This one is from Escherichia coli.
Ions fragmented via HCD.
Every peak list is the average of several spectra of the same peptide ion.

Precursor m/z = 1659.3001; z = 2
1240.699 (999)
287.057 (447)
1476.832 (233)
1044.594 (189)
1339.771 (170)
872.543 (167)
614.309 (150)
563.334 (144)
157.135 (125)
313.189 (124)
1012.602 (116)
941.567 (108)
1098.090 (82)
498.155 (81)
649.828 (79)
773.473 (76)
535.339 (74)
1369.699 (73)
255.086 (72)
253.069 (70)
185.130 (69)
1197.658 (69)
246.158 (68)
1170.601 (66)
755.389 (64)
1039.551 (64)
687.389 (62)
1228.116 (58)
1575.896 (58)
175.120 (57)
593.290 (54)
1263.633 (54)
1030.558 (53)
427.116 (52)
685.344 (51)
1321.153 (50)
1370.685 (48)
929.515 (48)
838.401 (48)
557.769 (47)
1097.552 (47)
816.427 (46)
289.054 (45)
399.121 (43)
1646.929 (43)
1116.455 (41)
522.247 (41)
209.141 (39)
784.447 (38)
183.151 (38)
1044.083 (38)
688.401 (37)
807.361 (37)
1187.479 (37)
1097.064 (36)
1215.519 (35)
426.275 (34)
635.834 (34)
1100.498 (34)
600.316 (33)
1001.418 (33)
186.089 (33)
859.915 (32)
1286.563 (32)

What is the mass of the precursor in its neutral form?
3316.586 Da, obtained as 2 × (m/z − 1.00728).

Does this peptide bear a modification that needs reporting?
Yes. Present: carbamidomethylation on C3.

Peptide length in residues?
It contains 30 residues.

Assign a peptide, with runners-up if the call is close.
LVC[Carbamidomethyl]AAYNADFDGDQMAVHVPLTLEAQLEAR (prob. 99%)

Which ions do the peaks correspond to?
175.120	y1
246.158	y2
687.389	y6
816.427	y7
929.515	y8
1030.558	y9
1240.699	y11
1339.771	y12
1476.832	y13
1575.896	y14
1646.929	y15
1039.551	y19++
1097.064	y20++
1170.601	y21++
1228.116	y22++
1263.633	y23++
313.189	internal-AQL
688.401	y6 M+1
1097.552	y20++ M+1

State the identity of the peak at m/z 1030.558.
The peak at m/z 1030.558 is y9: the last 9 residues (TLEAQLEAR), charge 1+.

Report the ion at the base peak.
Identity of m/z 1240.699: y11 - the last 11 residues (PLTLEAQLEAR), charge 1+.

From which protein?
DNA-directed RNA polymerase subunit beta' (rpoC, P0A8T7), residues 452 to 481.

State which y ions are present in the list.
y1, y2, y6, y7, y8, y9, y11, y12, y13, y14, y15, y19, y20, y21, y22 and y23.